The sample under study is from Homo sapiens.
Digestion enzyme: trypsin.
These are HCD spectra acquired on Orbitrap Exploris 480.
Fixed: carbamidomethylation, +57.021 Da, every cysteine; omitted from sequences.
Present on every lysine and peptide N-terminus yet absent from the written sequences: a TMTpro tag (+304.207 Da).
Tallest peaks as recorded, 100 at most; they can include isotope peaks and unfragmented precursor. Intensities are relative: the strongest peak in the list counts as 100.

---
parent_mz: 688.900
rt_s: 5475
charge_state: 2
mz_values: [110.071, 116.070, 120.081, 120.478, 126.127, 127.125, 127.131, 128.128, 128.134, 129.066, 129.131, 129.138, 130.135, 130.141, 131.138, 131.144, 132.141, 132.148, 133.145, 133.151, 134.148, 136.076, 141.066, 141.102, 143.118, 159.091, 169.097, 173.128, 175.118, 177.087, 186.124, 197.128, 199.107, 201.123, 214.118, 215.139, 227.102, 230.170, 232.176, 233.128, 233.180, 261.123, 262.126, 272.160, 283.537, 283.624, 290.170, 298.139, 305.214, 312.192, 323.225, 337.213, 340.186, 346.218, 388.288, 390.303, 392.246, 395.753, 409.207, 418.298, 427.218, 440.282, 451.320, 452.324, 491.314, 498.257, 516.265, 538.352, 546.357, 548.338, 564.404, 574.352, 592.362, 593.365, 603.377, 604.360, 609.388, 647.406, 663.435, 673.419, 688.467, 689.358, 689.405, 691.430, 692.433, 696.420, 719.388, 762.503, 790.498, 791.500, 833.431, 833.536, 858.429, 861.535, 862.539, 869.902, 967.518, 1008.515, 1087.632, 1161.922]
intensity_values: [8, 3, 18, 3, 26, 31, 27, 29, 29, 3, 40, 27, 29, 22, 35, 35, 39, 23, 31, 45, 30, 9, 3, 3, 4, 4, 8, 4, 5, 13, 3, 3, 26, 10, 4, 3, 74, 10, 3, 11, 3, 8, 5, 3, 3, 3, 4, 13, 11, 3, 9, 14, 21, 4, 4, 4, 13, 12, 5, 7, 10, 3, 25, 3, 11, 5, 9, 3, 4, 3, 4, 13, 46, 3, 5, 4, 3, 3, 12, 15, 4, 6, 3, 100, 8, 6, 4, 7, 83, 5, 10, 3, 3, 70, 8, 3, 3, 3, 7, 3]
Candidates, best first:
  SVTVVAPELSA	99%
Modified residues: only the fixed ones | Molecular formula: C55[13C]7H106N12[15N]2O20 | Monoisotopic mass: 1375.7883 Da | Explained intensity: 80% | Backbone bonds with an ion: 8 of 10 | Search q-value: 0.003 | Species: Homo sapiens | Precursor neutral mass: 1375.785 Da
Ions assigned:
y2	177.087
y3	290.170
y5	516.265
b1	392.246
b2	491.314
b3	592.362
b4	691.430
b5	790.498
b6	861.535
b8	1087.632
y3-H2O	272.160
y5-H2O	498.257
b3-H2O	574.352
b4-H2O	673.419
a4	663.435
a5	762.503
a6	833.536
int AP-CO	141.102
int AP	169.097
int VT-CO	173.128
int PE-CO	199.107
int VT	201.123
int PE	227.102
int APE	298.139
int PEL	340.186
int PELS	427.218
whole tag	305.214
tag reporter	126.127
tag reporter	127.125
tag reporter	127.131
tag reporter	128.128
tag reporter	128.134
tag reporter	129.131
tag reporter	129.138
tag reporter	130.135
tag reporter	130.141
tag reporter	131.138
tag reporter	131.144
tag reporter	132.141
tag reporter	132.148
tag reporter	133.145
tag reporter	133.151
tag reporter	134.148
b3 iso1	593.365
b4 iso1	692.433
b5 iso1	791.500
b6 iso1	862.539